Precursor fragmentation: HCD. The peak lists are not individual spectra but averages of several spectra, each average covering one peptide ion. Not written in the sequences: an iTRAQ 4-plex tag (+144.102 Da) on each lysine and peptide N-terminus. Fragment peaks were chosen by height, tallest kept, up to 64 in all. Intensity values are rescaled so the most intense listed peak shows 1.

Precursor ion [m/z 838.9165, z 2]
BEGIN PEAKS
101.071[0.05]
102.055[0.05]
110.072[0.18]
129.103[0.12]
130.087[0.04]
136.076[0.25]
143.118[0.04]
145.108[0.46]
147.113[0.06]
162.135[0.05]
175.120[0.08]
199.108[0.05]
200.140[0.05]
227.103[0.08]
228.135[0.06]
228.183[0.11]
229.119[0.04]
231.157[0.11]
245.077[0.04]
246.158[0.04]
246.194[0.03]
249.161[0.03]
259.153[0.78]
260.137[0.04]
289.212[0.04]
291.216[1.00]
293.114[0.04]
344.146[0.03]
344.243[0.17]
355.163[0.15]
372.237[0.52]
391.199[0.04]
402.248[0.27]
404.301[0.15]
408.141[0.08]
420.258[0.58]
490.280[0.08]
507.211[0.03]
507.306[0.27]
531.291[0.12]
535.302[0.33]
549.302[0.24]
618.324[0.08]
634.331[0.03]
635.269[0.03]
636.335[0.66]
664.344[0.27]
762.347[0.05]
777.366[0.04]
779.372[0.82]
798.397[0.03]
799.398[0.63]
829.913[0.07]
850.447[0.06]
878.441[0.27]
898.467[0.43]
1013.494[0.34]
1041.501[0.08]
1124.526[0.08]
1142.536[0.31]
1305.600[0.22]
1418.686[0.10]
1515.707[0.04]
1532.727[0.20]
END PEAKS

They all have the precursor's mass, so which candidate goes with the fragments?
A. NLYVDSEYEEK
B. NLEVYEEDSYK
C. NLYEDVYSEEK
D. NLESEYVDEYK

C fits best.

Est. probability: 0.99
Assignments: 102.055: Imm-E | 136.076: Imm-Y | 145.108: tag ion | 231.157: a1 | 245.077: internal-ED | 259.153: b1 | 291.216: y1 | 293.114: internal-YE | 344.146: internal-EDV | 344.243: a2 | 372.237: b2 | 391.199: y5-H2O^2 | 402.248: y2-H2O | 408.141: internal-YED | 420.258: y2 | 507.211: internal-YEDV | 507.306: a3 | 531.291: y3-H2O | 535.302: b3 | 549.302: y3 | 618.324: y4-H2O | 636.335: y4 | 664.344: b4 | 762.347: b5-NH3 | 779.372: b5 | 799.398: y5 | 829.913: p-H2O^2 | 850.447: a6 | 878.441: b6 | 898.467: y6 | 1013.494: y7 | 1041.501: b7 | 1124.526: y8-H2O | 1142.536: y8 | 1305.600: y9 | 1418.686: y10